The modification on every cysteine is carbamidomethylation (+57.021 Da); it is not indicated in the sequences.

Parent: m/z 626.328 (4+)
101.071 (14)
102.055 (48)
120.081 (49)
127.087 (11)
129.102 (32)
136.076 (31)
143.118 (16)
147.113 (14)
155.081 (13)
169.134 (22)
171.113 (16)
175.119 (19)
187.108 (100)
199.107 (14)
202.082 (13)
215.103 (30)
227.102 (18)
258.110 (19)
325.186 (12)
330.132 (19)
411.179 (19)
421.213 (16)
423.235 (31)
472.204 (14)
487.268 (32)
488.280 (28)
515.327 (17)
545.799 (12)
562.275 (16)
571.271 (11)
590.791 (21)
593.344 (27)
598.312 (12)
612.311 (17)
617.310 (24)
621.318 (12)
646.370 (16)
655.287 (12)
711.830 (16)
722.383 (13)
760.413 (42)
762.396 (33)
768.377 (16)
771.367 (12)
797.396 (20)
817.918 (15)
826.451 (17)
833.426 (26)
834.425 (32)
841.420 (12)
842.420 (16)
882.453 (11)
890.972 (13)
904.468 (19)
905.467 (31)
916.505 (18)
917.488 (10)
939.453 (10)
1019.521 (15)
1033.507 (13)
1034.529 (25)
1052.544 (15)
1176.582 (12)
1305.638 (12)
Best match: LGPVQLPYTLLYPSSEEGLTFR and a sodium ion in place of a proton (+21.982 Da), position not fixed by the fragments
Confidence: 40%
Lower-ranked matches: none close
Measured neutral mass: 2501.283 Da
Ion assignments: 120.081 immonium F | 102.055 immonium E | 136.076 immonium Y | 423.235 y3 | 593.344 y5 | 175.119 y1 | 143.118 a2 | 171.113 b2 | 817.918 y14^2+ | 472.204 y8-17^2+ | 101.071 immonium Q | 722.383 y6 | 939.453 y16-17^2+

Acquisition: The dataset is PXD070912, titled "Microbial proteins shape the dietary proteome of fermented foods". Metaproteomic survey of 17 fermented foods, each analysed in triplicate, to measure how much microbial protein contributes to the food proteome. This subset holds three tempeh runs. Sample conditions: material: tempeh; extract: SDS lysate, S-Trap tryptic peptides. The enzyme used for digestion was trypsin. Instrument used: Orbitrap Exploris 480. Fragmentation used: HCD.